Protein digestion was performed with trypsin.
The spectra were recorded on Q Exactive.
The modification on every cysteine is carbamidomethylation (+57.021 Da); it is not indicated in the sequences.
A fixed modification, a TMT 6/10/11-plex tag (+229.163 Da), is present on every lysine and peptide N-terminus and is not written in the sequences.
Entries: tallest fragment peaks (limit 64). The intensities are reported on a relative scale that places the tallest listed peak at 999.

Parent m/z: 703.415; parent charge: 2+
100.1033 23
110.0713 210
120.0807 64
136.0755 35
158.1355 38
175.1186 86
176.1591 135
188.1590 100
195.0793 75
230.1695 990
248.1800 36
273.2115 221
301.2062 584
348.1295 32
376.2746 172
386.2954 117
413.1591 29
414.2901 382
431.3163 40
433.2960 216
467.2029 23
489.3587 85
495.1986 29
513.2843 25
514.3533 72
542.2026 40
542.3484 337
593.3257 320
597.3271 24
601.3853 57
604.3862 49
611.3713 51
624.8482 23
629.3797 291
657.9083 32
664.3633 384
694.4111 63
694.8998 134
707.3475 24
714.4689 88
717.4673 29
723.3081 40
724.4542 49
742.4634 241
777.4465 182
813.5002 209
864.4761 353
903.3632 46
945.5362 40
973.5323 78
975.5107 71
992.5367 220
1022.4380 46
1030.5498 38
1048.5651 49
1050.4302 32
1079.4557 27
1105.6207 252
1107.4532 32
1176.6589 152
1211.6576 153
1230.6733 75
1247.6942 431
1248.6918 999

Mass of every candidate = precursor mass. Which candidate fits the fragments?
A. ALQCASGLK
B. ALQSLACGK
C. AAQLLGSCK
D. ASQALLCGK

Answer: B
Count the b and y ions that match: 9 for A, 16 for B, 4 for C and 8 for D.

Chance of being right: 99%
Annotation:
y1 +K: 376.27
y2 +G: 433.30
y3 +C: 593.33
y4 +A: 664.36
y5 +L: 777.45
y6 +S: 864.48
y7 +Q: 992.54
y8 +L: 1105.62
b1 +A: 301.21
b2 +L: 414.29
b3 +Q: 542.35
b4 +S: 629.38
b5 +L: 742.46
b6 +A: 813.50
b7 +C: 973.53
b8 +G: 1030.55
y7-NH3: 975.51
b4-H2O: 611.37
b5-H2O: 724.45
a1: 273.21
a2: 386.30
a3: 514.35
a4: 601.39
a5: 714.47
a7: 945.54
parent-H2O++: 694.41
parent-NH3++: 694.90
whole tag: 230.17